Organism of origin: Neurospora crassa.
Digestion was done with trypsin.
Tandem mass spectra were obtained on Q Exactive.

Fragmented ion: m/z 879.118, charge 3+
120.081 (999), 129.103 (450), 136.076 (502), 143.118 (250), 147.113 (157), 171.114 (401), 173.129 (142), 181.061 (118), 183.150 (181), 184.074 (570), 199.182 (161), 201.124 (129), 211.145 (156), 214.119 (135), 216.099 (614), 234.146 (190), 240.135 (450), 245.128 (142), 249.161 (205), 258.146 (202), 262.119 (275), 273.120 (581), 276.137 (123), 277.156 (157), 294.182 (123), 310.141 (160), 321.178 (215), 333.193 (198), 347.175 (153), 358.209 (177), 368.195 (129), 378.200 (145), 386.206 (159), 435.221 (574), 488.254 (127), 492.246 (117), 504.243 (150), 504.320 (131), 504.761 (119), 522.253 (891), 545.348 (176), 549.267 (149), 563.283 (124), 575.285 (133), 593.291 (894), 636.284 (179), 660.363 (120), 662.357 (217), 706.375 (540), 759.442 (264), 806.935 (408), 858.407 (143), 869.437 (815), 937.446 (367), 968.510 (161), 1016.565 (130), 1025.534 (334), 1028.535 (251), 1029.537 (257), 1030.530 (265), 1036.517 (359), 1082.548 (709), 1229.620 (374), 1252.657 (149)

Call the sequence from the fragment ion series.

The precursor's neutral mass is 2634.332 Da, given m/z 879.118 and charge 3+.

y series read C-terminus first; origin at water plus a proton (19.018):
y1 147.113: +128.095 = K
y2 234.146: +87.033 = S
y3 321.178: +87.032 = S
y4 378.200: +57.022 = G
y5 435.221: +57.021 = G
y6 522.253: +87.032 = S
y7 593.291: +71.038 = A
y8 706.375: +113.084 = L/I
y9 869.437: +163.062 = Y
y10 968.510: +99.073 = V
y11 1025.534: +57.024 = G
y12 1082.548: +57.014 = G
y13 1229.620: +147.072 = F
Intact peptide (MH+) less the final y ion: 1405.72 = a gap of unknown composition

Start at 1.007 (a proton) and follow the b series from the N-terminus:
b2 171.114: +170.107 = a gap that could be A + V, or G + L/I
b3 258.146: +87.032 = S
b4 386.206: +128.060 = Q
b5 549.267: +163.061 = Y
b6 662.357: +113.090 = L/I
b(n) 937.446: +275.089 = a gap that could be M(+15.99) + Q
b(n) 1036.517: +99.071 = V

From b 1036.517, y 1229.620 and the neutral mass: 370.21 = a gap of unknown composition

Putting the steps together: <170.107>SQYL<275.089>V<370.21>FGGVYLASGGSSK. This is not a full sequence. Read L as L or I.

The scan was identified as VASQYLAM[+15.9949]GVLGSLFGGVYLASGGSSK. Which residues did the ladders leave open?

170.107: VA, 170.106 by calculation
275.089: AM[+15.9949]G, 275.094 by calculation
370.21: LGSL, 370.222 by calculation
Peptide mass: 2634.336 Da (calculated).

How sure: near certain, 99%
Identified fragments: 120.08 F immonium, 129.10 y1-H2O, 136.08 Y immonium, 143.12 a2, 147.11 y1, 171.11 b2, 173.13 internal-SL-CO, 201.12 internal-SL, 214.12 internal-GGV, 216.10 internal-SQ, 234.15 y2, 240.14 b3-H2O, 249.16 internal-YL-CO, 258.15 b3, 262.12 internal-FGG, 273.12 internal-ASGG, 277.16 internal-YL, 321.18 y3, 358.21 a4, 368.20 b4-H2O, 378.20 y4, 386.21 b4, 435.22 y5, 492.25 internal-SQYL, 504.24 y6-H2O, 504.76 y11-NH3^2+, 522.25 y6, 549.27 b5, 575.29 y7-H2O, 593.29 y7, 662.36 b6, 706.38 y8, 869.44 y9, 937.45 b9, 968.51 y10, 1025.53 y11, 1036.52 b10, 1082.55 y12, 1229.62 y13